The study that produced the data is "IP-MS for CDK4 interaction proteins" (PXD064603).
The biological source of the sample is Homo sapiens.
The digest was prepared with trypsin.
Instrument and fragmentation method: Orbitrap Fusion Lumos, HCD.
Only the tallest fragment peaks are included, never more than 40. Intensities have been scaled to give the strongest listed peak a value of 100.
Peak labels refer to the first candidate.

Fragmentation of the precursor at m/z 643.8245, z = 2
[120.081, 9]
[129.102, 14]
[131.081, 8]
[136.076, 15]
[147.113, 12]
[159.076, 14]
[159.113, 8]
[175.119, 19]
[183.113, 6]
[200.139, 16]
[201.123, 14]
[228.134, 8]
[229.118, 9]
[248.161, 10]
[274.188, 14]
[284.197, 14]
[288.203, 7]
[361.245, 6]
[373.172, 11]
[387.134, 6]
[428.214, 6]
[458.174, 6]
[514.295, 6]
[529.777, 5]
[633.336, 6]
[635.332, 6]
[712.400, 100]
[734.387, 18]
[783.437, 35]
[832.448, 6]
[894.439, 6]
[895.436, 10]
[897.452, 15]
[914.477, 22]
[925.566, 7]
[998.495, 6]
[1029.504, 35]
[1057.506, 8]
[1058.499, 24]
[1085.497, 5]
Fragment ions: 175.119 -> y1, 288.203 -> y2, 514.295 -> y4, 712.400 -> y6, 783.437 -> y7, 914.477 -> y8, 1029.504 -> y9, 159.076 -> b2, 373.172 -> b4, 897.452 -> y8-17, 131.081 -> a2
Likeliest peptide: SAVDMAPTPELR - almost certain
Modified residues: none
Elemental formula: C54H91N15O19S
Error: +0.6 ppm
Share of listed intensity explained: 49%
Bonds covered: 8 of 11
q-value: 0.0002
Organism: Homo sapiens
Residues the ladder does not order: S1-A2, P7-T8, P9-E10